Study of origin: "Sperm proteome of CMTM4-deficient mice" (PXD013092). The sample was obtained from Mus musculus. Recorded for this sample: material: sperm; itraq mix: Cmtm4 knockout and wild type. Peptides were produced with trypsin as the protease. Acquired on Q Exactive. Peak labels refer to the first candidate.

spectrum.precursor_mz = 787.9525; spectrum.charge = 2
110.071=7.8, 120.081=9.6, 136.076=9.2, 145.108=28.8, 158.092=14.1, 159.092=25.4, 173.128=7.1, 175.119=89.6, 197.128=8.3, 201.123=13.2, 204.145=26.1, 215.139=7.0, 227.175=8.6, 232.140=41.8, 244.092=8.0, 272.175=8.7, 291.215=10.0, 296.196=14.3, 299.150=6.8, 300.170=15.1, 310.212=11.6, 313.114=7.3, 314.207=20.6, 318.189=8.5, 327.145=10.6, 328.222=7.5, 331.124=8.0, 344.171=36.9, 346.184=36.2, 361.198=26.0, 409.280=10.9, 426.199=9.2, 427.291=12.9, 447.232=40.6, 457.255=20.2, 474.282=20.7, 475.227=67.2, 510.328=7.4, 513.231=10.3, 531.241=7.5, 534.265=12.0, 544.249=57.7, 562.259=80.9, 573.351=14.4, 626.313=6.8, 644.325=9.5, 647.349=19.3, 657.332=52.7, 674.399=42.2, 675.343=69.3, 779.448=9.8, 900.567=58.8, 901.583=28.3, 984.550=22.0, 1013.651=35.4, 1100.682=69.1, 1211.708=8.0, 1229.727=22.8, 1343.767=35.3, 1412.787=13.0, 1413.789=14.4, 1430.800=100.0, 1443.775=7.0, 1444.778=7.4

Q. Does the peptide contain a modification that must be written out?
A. Yes, it bears an iTRAQ 4-plex tag on the N-terminus.

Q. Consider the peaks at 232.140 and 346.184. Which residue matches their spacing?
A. The residue matching the gap of 114.044 is asparagine (N), residue mass 114.043.

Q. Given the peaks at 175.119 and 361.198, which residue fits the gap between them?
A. The spacing comes out at 186.079. That corresponds to tryptophan (W), residue mass 186.079.

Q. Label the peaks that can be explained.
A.
y(1)	175.12
y(2)	361.20
y(3)	474.28
y(4)	573.35
y(5)	674.40
y(7)	900.57
y(8)	1013.65
y(9)	1100.68
y(10)	1229.73
y(11)	1343.77
b(1)	232.14
b(2)	346.18
b(3)	475.23
b(4)	562.26
b(5)	675.34
y(1)-NH3	158.09
y(2)-NH3	344.17
y(3)-NH3	457.26
y(10)-H2O	1211.71
b(4)-H2O	544.25
b(5)-H2O	657.33
b(8)-H2O	984.55
a(1)	204.15
a(2)	318.19
a(3)	447.23
a(4)	534.27
a(5)	647.35
precursor-NH3++	779.45
int(SL-CO)	173.13
int(IT-H2O)	197.13
int(SL)	201.12
int(IT)	215.14
int(LL)	227.18
int(NE)	244.09
int(LW-CO)	272.18
int(SLL-H2O)	296.20
int(LW)	300.17
int(LIT-H2O)	310.21
int(NES-H2O)	313.11
int(SLL)	314.21
int(LIT)	328.22
int(NES)	331.12
int(SLLI)	427.29
immonium W	159.09
tag ion	145.11

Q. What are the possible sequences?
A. [iTRAQ4plex]-SNESLLITVLWR
Assignment confidence: very high

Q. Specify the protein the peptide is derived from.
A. Testis-expressed protein 54 (Tex54, G3UW99), residues 40 to 51.

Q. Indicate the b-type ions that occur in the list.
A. b1, b2, b3, b4 and b5.